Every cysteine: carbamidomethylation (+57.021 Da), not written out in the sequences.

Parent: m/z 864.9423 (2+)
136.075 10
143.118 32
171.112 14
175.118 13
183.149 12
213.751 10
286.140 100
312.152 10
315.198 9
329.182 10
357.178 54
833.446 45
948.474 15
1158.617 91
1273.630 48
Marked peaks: {"y1": 175.118, "y9": 833.446, "y10": 948.474, "y12": 1158.617, "y13": 1273.630, "b3": 286.140, "b4": 357.178, "a4": 329.182, "internal VA-CO": 143.118, "internal VA": 171.112}
Call: ADVAVDPIDGTSLTAAGR [fairly confident]
Molecular formula: C72H121N21O28
Calculated monoisotopic mass: 1727.8690 Da
Explained intensity: 89%
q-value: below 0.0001

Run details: Material from Microbacterium sp. LEw-1055 was analysed. Sample conditions: strain: Viu22. The digesting enzyme was trypsin. Data acquired on Q Exactive HF.